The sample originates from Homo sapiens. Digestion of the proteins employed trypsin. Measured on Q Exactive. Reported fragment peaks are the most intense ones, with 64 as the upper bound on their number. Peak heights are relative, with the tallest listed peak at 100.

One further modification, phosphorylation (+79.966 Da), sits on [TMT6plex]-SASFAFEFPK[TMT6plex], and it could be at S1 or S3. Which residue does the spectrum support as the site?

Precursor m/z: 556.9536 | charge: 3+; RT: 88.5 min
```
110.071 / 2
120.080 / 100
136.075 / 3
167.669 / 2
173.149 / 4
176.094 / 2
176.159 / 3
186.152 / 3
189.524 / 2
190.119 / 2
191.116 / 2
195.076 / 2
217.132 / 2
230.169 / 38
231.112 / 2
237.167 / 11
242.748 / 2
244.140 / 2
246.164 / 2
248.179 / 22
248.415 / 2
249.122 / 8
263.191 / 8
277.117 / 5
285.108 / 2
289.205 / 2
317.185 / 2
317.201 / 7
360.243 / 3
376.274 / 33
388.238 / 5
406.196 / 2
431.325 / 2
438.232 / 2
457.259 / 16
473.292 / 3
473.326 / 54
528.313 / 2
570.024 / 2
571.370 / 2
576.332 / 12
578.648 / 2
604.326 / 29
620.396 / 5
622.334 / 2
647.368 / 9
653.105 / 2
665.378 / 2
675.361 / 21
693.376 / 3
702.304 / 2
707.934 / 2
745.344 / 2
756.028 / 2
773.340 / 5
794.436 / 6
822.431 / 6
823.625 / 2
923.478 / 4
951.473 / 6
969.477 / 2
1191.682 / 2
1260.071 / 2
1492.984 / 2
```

Supporting ion data: b1 at 317.201 and b2 at 388.238. Fit: S3, not S1. The modification sits at S3, so the peptide is [TMT6plex]-SAS[Phospho]FAFEFPK[TMT6plex].

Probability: 0.99
Matched peaks:
ion	m/z
imm(F)	120.080
tag ion	230.169
y2²⁺	237.167
internal FE-CO	249.122
internal FE	277.117
a1	289.205
b1	317.201
a2	360.243
y1	376.274
b2	388.238
b3-H3PO4	457.259
y2	473.326
b4-H3PO4	604.326
y3	620.396
b5-H3PO4	675.361
b4	702.304
a5	745.344
b5	773.340
b6-H3PO4	822.431
b7-H3PO4	951.473